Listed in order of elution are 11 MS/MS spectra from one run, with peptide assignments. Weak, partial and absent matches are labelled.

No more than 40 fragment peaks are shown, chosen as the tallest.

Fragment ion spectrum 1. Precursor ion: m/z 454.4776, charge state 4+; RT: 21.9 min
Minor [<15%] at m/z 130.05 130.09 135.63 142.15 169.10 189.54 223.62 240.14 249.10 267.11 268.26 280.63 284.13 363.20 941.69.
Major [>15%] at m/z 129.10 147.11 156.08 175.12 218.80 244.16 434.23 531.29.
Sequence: KGNEKDKEEEPPASTR (highly likely)
Modifications: none
Ion assignments:
m/z 169.10: b2-NH3
m/z 175.12: y1
m/z 363.20: y3
m/z 434.23: y4
m/z 531.29: y5

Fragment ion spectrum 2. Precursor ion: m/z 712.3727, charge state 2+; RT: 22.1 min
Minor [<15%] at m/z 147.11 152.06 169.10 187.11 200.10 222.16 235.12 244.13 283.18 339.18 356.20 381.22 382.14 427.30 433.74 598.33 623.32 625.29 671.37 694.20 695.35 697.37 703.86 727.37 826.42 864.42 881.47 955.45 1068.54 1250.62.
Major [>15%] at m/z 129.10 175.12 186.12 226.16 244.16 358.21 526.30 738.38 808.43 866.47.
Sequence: AQRIEEHKQER (almost certain)
Modifications: none
Ion assignments:
m/z 175.12: y1
m/z 200.10: b2
m/z 339.18: b3-NH3
m/z 356.20: b3
m/z 598.33: b5
m/z 697.37: y5
m/z 703.86: prec-NH3^2+
m/z 727.37: b6
m/z 864.42: b7
m/z 955.45: y7
m/z 1068.54: y8

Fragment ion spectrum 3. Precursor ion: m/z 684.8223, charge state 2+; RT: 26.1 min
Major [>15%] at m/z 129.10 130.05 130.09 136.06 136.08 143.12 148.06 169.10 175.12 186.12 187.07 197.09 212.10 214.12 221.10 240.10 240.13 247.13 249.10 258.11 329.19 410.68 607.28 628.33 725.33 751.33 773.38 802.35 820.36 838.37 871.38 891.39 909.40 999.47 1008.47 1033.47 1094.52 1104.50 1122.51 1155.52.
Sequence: VNPVTHGDGSSAVE (about even)
Ion assignments:
m/z 130.05: y1-H2O
m/z 148.06: y1
m/z 186.12: a2
m/z 197.09: b2-NH3
m/z 214.12: b2
m/z 247.13: y2
m/z 607.28: int. PVTHGD
m/z 1033.47: b11-H2O
m/z 1094.52: a12
m/z 1104.50: b12-H2O
m/z 1122.51: b12
m/z 1155.52: y12

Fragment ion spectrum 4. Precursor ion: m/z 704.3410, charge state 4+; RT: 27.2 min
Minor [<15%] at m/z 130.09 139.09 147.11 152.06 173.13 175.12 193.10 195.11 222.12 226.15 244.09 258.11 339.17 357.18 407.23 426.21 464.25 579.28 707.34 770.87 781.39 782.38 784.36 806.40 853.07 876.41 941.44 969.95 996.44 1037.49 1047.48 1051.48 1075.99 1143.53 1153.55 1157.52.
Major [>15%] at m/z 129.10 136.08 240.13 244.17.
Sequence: EKPDGRPTEGADGRATQGGQVGADGYPK (highly likely)
Modifications: none
Ion assignments:
m/z 129.10: y1-H2O
m/z 130.09: y1-NH3
m/z 136.08: immonium Y
m/z 147.11: y1
m/z 226.15: y2-H2O
m/z 240.13: b2-H2O
m/z 244.09: int. GAD
m/z 244.17: y2
m/z 258.11: int. EGA
m/z 407.23: y3
m/z 426.21: int. PDGR
m/z 464.25: y4
m/z 579.28: y5
m/z 707.34: y7
m/z 781.39: y16^2+
m/z 782.38: y24^3+
m/z 784.36: b24^3+
m/z 806.40: y8
m/z 853.07: y26^3+

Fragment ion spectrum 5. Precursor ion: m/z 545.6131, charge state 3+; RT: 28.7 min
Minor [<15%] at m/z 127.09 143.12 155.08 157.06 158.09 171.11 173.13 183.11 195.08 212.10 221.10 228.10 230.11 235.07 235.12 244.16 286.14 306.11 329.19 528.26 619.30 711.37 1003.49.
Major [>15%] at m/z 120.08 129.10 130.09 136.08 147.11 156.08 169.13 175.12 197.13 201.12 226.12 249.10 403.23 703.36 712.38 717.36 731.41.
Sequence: TQPHRAPVETDIDR (highly likely)
Modifications: none
Ion assignments:
m/z 158.09: y1-NH3
m/z 175.12: y1
m/z 212.10: b2-H2O
m/z 230.11: b2
m/z 403.23: y3
m/z 619.30: y5
m/z 703.36: y12^2+

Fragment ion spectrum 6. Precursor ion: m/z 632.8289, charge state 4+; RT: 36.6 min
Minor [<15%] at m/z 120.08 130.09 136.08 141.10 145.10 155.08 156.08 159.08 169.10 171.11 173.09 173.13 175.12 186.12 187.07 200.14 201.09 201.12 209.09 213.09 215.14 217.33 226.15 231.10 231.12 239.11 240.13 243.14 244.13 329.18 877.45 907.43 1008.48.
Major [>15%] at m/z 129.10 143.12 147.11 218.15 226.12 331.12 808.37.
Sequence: GINKGEQATEKVKHTVGSSTEEAK (highly likely)
Modifications: none
Ion assignments:
m/z 129.10: y1-H2O
m/z 130.09: y1-NH3
m/z 143.12: a2
m/z 147.11: y1
m/z 171.11: b2
m/z 200.14: y2-H2O
m/z 201.12: y2-NH3
m/z 218.15: y2
m/z 226.12: int. VGS-H2O
m/z 244.13: int. VGS
m/z 329.18: y3-H2O
m/z 808.37: y8
m/z 907.43: y9
m/z 1008.48: y10

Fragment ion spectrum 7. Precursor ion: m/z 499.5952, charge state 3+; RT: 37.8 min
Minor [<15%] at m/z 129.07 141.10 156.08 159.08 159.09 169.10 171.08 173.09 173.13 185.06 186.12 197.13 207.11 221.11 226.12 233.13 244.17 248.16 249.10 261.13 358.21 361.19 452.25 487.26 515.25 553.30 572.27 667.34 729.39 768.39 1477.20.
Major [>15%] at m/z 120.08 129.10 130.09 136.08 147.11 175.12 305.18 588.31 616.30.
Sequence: TQRTELTNTFGTK (almost certain)
Modifications: none
Ion assignments:
m/z 120.08: immonium F
m/z 129.10: y1-H2O
m/z 130.09: y1-NH3
m/z 147.11: y1
m/z 248.16: y2
m/z 305.18: y3
m/z 452.25: y4
m/z 487.26: b4
m/z 553.30: y5
m/z 588.31: a5
m/z 616.30: b5
m/z 667.34: y6
m/z 729.39: b6
m/z 768.39: y7

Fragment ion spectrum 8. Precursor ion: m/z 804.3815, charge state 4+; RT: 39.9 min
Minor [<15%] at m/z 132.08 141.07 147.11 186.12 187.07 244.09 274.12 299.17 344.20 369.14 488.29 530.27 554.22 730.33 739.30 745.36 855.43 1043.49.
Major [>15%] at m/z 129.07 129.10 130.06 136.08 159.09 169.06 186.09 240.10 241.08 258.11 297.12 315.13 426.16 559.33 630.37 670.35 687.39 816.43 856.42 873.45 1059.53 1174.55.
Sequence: EGQEQNASGKEQEAKGQLQDWGEGAANRAK (highly likely)
Modifications: none
Ion assignments:
m/z 129.07: int. GA
m/z 129.10: y1-H2O
m/z 147.11: y1
m/z 159.09: immonium W
m/z 169.06: b2-H2O
m/z 186.09: int. GQ
m/z 186.12: int. GK
m/z 187.07: b2
m/z 240.10: int. QE-H2O
m/z 244.09: int. QD
m/z 258.11: int. QE
m/z 297.12: b3-H2O
m/z 299.17: int. GQL
m/z 315.13: b3
m/z 344.20: y7^2+
m/z 426.16: b4-H2O
m/z 488.29: y4
m/z 530.27: y10^2+
m/z 554.22: b5-H2O
m/z 559.33: y5
m/z 630.37: y6
m/z 687.39: y7
m/z 739.30: b7-H2O
m/z 816.43: y8
m/z 856.42: y9-NH3
m/z 873.45: y9
m/z 1059.53: y10
m/z 1174.55: y11

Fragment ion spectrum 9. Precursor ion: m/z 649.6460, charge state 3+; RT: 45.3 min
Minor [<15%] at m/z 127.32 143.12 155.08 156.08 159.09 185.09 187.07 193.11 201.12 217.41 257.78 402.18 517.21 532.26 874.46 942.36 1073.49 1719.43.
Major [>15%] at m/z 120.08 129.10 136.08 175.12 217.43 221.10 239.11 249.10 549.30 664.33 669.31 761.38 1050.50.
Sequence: THYDANGNSLIPDSISSR (about even); THYDANGNSLIPDSLSSR (about even)
Ion assignments (best match):
m/z 136.08: immonium Y
m/z 175.12: y1
m/z 187.07: int. DA
m/z 201.12: int. SL
m/z 221.10: b2-H2O
m/z 239.11: b2
m/z 402.18: b3
m/z 517.21: b4
m/z 549.30: y5
m/z 664.33: y6
m/z 761.38: y7
m/z 874.46: y8
m/z 942.36: b9-H2O
m/z 1073.49: b10

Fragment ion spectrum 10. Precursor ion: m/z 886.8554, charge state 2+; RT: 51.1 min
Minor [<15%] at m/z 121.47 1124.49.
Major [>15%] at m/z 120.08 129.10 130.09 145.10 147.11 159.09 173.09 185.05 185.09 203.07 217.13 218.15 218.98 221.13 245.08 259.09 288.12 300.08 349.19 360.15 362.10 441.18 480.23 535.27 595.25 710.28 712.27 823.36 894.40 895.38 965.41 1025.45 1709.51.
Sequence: TADSDEEMALDDMMAK (almost certain)
Modifications: none
Ion assignments:
m/z 129.10: y1-H2O
m/z 130.09: y1-NH3
m/z 145.10: a2
m/z 147.11: y1
m/z 173.09: b2
m/z 185.05: int. DS-H2O
m/z 203.07: int. DS
m/z 218.15: y2
m/z 245.08: int. DE
m/z 259.09: int. EE
m/z 288.12: b3
m/z 349.19: y3
m/z 362.10: int. DDM
m/z 480.23: y4
m/z 595.25: y5
m/z 710.28: y6
m/z 823.36: y7
m/z 894.40: y8
m/z 1025.45: y9

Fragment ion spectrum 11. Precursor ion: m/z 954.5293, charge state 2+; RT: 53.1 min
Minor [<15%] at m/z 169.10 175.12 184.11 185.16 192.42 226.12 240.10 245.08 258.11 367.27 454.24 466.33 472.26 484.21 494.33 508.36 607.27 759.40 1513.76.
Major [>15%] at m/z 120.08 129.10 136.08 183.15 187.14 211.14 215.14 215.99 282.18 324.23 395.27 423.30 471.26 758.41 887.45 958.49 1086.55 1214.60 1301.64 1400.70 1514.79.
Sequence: IAPLLVSGAGAAESSLPQAR (almost certain)
Modifications: none
Ion assignments:
m/z 175.12: y1
m/z 282.18: b3
m/z 324.23: int. PLL
m/z 367.27: a4
m/z 395.27: b4
m/z 423.30: int. PLLV
m/z 454.24: y4-NH3
m/z 471.26: y4
m/z 508.36: b5
m/z 758.41: y7
m/z 887.45: y8
m/z 958.49: y9
m/z 1086.55: y11
m/z 1214.60: y13
m/z 1301.64: y14
m/z 1400.70: y15

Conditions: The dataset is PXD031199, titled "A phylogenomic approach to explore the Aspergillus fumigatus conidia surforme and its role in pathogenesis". Sample details: material: conidial surface peptides (trypsin shaving); medium: potato dextrose agar. Digestion of the proteins employed trypsin. Source instrument: Q Exactive HF.